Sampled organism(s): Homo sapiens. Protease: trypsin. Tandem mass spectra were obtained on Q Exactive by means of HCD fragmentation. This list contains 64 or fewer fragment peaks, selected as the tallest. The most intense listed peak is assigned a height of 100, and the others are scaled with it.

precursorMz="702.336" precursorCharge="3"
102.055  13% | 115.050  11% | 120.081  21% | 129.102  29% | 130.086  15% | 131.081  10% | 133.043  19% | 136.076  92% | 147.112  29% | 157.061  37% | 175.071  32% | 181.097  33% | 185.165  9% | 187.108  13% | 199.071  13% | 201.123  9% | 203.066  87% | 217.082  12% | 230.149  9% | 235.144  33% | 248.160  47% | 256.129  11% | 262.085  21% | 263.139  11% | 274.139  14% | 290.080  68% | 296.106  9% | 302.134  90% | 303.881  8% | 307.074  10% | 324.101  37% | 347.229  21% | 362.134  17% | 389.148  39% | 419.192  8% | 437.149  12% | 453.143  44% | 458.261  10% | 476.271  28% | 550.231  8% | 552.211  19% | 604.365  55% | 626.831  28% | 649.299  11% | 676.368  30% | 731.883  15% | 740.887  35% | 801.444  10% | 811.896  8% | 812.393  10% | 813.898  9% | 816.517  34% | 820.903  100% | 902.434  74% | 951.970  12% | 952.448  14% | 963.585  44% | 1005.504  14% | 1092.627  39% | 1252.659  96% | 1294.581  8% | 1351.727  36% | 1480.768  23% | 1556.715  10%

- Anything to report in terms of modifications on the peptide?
  Yes, namely carbamidomethylation on C5 and carbamidomethylation on C8.

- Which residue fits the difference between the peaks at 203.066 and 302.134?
  Subtraction gives 99.068, which matches the residue mass of valine (V) (99.068).

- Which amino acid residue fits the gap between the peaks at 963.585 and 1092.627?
  The gap equals 129.042 and corresponds to glutamate (E), which has a residue mass of 129.043.

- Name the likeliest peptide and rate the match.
  SDVYC[+57.0215]EVC[+57.0215]EFLVKEVTK 99%

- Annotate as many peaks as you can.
  820.903 (y13++), 1252.659 (y10), 136.076 (imm(Y)), 302.134 (b3), 203.066 (b2), 902.434 (y14++), 290.080 (int C[+57.0215]E), 604.365 (y5), 248.160 (y2), 963.585 (y8), 453.143 (int YC[+57.0215]E), 389.148 (int C[+57.0215]EV), 1092.627 (y9), 324.101 (int YC[+57.0215]), 1351.727 (y11), 740.887 (y12++), 816.517 (y7), 235.144 (int VY-CO), 175.071 (a2), 676.368 (y11++), 147.112 (y1), 129.102 (y1-H2O), 626.831 (y10++), 476.271 (y4), 1480.768 (y12), 120.081 (imm(F)), 262.085 (int C[+57.0215]E-CO), 347.229 (y3), 133.043 (imm(C(cam))), 552.211 (int VYC[+57.0215]E), 731.883 (y12-H2O++), 130.086 (y1-NH3), 274.139 (a3), 102.055 (imm(E)), 951.970 (y15++), 437.149 (int C[+57.0215]EF), 263.139 (int VY), 458.261 (y4-H2O), 812.393 (y13-NH3++), 230.149 (y2-H2O), 201.123 (int VT), 296.106 (int YC[+57.0215]-CO), 811.896 (y13-H2O++), 550.231 (int C[+57.0215]EFL)